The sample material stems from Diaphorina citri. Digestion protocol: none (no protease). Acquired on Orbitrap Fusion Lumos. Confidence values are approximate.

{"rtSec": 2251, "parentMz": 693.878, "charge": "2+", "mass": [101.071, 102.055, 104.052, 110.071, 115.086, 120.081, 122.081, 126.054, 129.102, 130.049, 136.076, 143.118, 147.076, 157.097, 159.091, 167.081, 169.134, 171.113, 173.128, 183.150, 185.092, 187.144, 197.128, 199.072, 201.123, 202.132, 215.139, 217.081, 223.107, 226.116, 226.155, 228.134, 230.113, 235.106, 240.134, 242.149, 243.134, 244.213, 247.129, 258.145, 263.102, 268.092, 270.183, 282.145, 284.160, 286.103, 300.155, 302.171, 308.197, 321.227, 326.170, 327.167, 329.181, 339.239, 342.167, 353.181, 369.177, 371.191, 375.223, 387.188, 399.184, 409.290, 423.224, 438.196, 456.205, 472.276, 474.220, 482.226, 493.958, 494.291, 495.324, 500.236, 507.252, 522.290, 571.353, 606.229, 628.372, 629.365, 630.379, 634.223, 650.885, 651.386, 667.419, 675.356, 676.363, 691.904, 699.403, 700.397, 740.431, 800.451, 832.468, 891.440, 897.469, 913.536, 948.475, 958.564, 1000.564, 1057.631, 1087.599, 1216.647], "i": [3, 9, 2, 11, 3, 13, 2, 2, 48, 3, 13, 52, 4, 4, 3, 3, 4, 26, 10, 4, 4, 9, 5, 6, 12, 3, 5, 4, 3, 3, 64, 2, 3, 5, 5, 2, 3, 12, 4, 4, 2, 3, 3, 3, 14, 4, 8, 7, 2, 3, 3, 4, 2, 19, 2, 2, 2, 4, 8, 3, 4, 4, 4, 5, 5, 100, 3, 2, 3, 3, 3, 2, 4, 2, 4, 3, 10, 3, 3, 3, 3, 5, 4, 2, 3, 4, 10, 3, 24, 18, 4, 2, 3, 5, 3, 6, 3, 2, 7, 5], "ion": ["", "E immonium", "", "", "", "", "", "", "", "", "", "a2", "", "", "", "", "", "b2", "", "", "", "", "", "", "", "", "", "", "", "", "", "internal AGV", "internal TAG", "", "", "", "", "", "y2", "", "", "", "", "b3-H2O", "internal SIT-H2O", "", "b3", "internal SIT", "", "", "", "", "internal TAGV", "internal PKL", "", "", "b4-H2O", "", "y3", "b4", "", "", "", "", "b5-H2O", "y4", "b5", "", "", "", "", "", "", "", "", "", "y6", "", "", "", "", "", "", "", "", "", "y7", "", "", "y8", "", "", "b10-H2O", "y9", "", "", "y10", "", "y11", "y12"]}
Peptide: GIESSITAGVPKLD (prob. 99%)
Modified residues: none | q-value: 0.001 | Protein match: Cathepsin B (LOC103512056, A0A1S4EF85) | Protein's organism: Diaphorina citri | Measured neutral mass: 1385.741 Da | Order taken from the database: G1-I2, G9-V10, L13-D14